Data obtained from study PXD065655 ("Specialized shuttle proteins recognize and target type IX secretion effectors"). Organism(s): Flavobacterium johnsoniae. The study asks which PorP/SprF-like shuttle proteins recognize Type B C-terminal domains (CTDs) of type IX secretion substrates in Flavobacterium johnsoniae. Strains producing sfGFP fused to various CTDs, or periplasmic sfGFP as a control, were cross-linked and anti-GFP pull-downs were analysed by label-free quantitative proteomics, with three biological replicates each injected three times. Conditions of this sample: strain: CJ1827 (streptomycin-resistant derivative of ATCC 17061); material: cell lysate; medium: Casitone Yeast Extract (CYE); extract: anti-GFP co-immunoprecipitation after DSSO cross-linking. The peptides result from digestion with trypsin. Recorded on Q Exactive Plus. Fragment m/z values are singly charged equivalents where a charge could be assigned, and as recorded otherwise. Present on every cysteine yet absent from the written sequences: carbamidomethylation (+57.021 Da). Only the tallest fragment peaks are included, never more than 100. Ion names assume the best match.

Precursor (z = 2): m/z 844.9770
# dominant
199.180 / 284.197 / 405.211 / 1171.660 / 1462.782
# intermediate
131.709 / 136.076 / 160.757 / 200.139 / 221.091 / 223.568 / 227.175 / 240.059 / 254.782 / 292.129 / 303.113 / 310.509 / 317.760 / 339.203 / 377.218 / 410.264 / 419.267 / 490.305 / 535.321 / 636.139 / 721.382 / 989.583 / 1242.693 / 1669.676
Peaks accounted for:
Imm-Y	136.076
a2+	199.180
int. GY	221.091
b2+	227.175
b3+	284.197
int. GYA	292.129
int. PLQ	339.203
int. IGYA	405.211
y10+	1171.660
y11+	1242.693
y13+	1462.782
Possible identities:
  IIGYAPLQLTLTEEK [good, 90%]
Chemical formula: C78H129N17O24
Monoisotopic mass: 1687.9396 Da
Precursor error: -0.1 ppm
Share of listed intensity explained: 72%
Bonds covered: 4 of 14
Organism: Flavobacterium johnsoniae
Peptide ends: one end was not made by the enzyme
Residues the ladder does not order: P6-K15